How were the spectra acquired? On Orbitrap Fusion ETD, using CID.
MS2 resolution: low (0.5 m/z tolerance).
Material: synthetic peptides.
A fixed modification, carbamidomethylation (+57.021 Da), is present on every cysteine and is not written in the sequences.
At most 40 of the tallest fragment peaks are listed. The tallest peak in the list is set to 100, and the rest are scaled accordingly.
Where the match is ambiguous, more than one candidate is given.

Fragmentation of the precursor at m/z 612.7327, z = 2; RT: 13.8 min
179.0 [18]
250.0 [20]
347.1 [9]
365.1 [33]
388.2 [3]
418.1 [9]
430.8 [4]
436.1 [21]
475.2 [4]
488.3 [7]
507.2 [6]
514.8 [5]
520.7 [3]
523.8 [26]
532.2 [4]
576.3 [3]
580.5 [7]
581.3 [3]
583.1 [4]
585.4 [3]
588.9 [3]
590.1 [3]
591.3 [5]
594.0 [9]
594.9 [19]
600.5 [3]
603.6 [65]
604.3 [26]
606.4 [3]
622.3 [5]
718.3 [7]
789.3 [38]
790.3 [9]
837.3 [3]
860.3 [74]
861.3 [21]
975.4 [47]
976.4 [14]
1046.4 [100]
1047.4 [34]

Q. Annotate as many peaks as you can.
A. 179.0 y1 | 250.0 y2 | 365.1 y3 | 436.1 y4 | 507.2 y5 | 622.3 y6 | 837.3 y8 | 388.2 b3 | 475.2 b4 | 718.3 b6 | 789.3 b7 | 860.3 b8 | 975.4 b9 | 1046.4 b10 | 523.8 b10²⁺ | 347.1 y3-H2O | 418.1 y4-H2O | 603.6 precursor-H2O²⁺ | 790.3 b7 iso1 | 861.3 b8 iso1 | 976.4 b9 iso1 | 1047.4 b10 iso1

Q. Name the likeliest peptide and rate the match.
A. HSYSQDAADAC
Estimated confidence: confident

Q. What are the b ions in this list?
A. b3, b4, b6, b7, b8, b9 and b10.

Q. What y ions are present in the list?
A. y1, y2, y3, y4, y5, y6 and y8.

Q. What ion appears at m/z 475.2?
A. The peak at m/z 475.2 is b4: the first 4 residues (HSYS), charge 1+.